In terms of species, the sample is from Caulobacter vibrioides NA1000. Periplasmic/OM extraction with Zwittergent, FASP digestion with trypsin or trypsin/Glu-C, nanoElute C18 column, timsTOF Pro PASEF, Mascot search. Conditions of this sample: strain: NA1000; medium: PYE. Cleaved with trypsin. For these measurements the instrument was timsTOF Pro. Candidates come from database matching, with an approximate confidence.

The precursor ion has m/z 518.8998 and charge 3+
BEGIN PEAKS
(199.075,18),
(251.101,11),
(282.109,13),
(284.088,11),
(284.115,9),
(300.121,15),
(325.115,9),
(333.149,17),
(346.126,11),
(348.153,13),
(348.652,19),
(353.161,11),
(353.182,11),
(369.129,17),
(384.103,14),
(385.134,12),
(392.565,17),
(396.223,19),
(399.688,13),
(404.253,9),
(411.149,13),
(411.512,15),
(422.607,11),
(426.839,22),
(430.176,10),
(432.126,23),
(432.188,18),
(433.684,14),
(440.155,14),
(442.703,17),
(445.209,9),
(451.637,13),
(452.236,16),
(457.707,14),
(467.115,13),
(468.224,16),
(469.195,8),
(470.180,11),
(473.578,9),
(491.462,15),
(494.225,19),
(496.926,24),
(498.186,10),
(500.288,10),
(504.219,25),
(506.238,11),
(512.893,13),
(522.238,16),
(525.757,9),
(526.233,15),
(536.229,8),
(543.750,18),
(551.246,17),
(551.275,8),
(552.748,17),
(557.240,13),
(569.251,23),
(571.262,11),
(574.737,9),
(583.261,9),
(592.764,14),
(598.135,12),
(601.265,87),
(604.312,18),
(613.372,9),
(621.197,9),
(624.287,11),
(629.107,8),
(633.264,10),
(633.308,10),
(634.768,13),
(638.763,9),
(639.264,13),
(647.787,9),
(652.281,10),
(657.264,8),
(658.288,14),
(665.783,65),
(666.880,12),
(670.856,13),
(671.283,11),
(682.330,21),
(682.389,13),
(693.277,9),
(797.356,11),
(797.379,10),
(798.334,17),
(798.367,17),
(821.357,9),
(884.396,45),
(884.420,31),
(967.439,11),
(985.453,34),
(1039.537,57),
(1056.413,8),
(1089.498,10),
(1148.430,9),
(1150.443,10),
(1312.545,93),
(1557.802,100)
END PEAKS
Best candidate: (pyro)-QIEDTTSDYDKEK [firm, 99%]
Mods: cyclisation to pyroglutamate on the N-terminus
Molecular formula: C65H99N15O29
Share of listed intensity explained: 27%
Backbone bonds with an ion: 8 of 12
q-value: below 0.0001
Protein's organism: Caulobacter vibrioides
Measured neutral mass: 1553.678 Da
Labelled peaks: 346.126 [internal-EDT] | 404.253 [y3] | 442.703 [y7(2+)] | 469.195 [b4] | 512.893 [prec-H2O(3+)] | 543.750 [y9(2+)] | 601.265 [y10(2+)] | 657.264 [y11-NH3(2+)] | 665.783 [y11(2+)] | 671.283 [b6] | 682.330 [y5] | 797.379 [y6] | 884.396 [y7] | 967.439 [y8-H2O] | 985.453 [y8] | 1312.545 [y11-H2O]